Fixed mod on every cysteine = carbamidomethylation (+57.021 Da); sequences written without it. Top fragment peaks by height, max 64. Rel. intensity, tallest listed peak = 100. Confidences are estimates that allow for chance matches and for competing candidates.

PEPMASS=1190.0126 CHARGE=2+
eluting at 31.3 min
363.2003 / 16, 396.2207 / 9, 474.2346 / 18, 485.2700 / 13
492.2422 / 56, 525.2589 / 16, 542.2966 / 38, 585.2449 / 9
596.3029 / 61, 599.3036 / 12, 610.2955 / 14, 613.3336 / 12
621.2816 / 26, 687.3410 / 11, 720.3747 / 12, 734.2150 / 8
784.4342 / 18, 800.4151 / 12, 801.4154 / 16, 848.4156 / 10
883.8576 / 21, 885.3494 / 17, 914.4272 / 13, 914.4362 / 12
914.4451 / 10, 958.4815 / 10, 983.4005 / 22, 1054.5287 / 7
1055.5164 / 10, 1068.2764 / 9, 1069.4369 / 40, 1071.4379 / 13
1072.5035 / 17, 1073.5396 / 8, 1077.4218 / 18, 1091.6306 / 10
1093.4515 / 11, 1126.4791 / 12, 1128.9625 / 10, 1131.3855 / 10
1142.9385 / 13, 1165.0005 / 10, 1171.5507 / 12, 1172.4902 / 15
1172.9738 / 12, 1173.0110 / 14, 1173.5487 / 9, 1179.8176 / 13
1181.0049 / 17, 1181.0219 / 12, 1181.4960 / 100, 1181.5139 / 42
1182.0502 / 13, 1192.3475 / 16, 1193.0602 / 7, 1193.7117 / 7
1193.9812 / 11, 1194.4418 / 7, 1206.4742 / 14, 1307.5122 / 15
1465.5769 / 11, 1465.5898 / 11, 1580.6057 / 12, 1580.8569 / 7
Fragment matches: 363.2003: y3; 492.2422: y4; 621.2816: y5; 848.4156: y7; 1206.4742: y9; 1307.5122: y10; 1465.5898: y12; 1580.6057: y13; 883.8576: y14(2+); 983.4005: y16(2+); 1069.4369: y18(2+); 542.2966: b5; 613.3336: b6; 914.4362: b8; 1072.5035: b10; 1173.5487: b11; 474.2346: y4-H2O; 396.2207: b4-H2O; 525.2589: b5-NH3; 596.3029: b6-NH3; 1181.0049: precursor-H2O(2+); 1181.4960: precursor-NH3(2+); 1181.5139: precursor-H2O(2+) iso1
Ranking:
* QITAQAWDGTTDY[+79.9663]QVEETSR (98%)
Modified residues: phosphorylation on Y13
Elemental formula: C97H148N27O41P
Share of listed intensity explained: 56%
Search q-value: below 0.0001
Neutral mass: 2378.011 Da

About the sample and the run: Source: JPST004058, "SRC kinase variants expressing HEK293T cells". Species: Homo sapiens. Experimental condition: strain: HEK293T; material: cell lysate; extract: TiO2 phosphopeptide enrichment. Digestion: trypsin.